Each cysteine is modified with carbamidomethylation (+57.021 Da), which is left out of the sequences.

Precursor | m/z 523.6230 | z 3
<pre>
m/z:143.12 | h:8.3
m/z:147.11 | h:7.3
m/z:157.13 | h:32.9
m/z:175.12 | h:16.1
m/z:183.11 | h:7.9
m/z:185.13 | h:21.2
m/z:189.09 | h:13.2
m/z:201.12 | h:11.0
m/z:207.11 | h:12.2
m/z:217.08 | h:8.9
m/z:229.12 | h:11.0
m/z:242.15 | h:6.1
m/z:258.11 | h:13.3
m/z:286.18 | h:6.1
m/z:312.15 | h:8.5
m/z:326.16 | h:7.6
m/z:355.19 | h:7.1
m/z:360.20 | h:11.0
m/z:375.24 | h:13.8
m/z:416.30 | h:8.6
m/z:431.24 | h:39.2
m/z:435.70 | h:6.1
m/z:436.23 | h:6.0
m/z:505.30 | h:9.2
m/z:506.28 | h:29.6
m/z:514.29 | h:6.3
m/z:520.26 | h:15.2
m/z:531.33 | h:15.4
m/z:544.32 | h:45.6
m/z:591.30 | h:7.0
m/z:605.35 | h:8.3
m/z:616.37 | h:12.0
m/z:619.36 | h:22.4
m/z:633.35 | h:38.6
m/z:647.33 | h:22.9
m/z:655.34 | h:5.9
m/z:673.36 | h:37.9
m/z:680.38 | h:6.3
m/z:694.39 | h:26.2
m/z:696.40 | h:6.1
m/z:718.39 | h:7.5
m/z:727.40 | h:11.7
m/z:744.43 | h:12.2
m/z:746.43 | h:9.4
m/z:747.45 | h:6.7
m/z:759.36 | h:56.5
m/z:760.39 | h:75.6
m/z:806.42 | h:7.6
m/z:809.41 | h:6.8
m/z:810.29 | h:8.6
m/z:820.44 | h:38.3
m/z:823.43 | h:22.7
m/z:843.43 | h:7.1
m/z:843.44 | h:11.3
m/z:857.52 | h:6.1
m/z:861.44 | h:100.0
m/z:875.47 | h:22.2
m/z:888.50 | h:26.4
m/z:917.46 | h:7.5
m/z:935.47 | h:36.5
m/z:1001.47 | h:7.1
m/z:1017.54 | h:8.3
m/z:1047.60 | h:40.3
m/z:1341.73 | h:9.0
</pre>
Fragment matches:
175.12	y1
416.30	y3
520.26	b4
531.33	y4
605.35	a5
633.35	b5
694.39	y5
746.43	b6
823.43	y6
875.47	b7
Peptide matches:
  HRPELIEYDKLR (99%)
Mods: none; Molecular formula: C70H113N21O20; Cleavages seen: 7 of 11; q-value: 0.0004; Protein: Alpha-actinin-4 (ACTN4, O43707); Protein's organism: Homo sapiens; Precursor neutral mass: 1567.847 Da

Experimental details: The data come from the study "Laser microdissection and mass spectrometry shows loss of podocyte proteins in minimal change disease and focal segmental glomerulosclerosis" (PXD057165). Sampled organism(s): Homo sapiens. Recorded for this sample: material: kidney glomeruli (laser-microdissected, FFPE biopsy); clinical group: membranous nephropathy. The sample was digested using trypsin. What were the spectra measured on? Q Exactive.